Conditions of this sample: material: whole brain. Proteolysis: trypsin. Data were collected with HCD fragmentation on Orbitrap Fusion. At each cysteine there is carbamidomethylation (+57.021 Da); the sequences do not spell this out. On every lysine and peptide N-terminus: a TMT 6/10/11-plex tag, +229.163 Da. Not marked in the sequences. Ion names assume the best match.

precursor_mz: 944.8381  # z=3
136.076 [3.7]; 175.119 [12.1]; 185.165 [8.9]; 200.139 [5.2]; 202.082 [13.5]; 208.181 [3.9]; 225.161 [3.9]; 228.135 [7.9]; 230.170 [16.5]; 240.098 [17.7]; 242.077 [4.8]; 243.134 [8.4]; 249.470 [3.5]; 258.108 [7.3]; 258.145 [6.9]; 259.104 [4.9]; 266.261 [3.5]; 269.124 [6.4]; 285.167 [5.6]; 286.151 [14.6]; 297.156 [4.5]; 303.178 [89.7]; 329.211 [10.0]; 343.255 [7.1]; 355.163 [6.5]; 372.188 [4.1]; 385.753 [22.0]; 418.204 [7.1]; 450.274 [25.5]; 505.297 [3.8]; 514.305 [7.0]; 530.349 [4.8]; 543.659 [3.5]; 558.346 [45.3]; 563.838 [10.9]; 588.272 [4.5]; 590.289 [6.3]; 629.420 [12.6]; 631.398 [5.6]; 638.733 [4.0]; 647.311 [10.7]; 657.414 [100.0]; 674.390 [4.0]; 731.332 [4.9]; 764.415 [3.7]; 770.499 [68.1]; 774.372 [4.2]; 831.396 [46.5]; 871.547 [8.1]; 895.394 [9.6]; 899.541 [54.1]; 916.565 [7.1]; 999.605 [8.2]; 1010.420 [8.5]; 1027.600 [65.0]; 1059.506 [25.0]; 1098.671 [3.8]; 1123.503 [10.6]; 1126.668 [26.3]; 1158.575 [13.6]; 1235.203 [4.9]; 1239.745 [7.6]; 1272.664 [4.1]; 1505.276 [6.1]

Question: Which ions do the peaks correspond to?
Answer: 175.119: y1 +R | 303.178: y2 +Q | 418.204: y3 +D | 590.289: y5 +AT | 895.394: y8 +GTM[+15.9949] | 1010.420: y9 +D | 1123.503: y10 +I | 343.255: b1 +L | 558.346: b3 +TN | 657.414: b4 +V | 770.499: b5 +L | 899.541: b6 +E | 1027.600: b7 +Q | 1126.668: b8 +V | 1239.745: b9 +L | 285.167: y2-H2O | 286.151: y2-NH3 | 774.372: y7-CH4SO | 831.396: y8-CH4SO | 1059.506: y10-CH4SO | 1158.575: y11-CH4SO | 530.349: a3 | 629.420: a4 | 871.547: a6 | 999.605: a7 | 1098.671: a8 | 200.139: internal QV-CO | 202.082: internal NS | 228.135: internal QV | 240.098: internal EQ-H2O | 243.134: internal LE | 258.108: internal EQ | 258.145: internal SGL | 259.104: internal NSG | 372.188: internal LNSG | 230.170: cleaved tag

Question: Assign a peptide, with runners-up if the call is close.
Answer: {"LTNVLEQVLNSGLVIDGTM[+15.9949]ATDQR": 0.99}

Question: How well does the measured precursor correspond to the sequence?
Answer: The calculated m/z comes out at 944.8373, for an error of +0.8 ppm.

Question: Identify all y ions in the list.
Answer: y1, y2, y3, y5, y8, y9 and y10.

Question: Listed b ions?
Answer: b1, b3, b4, b5, b6, b7, b8 and b9.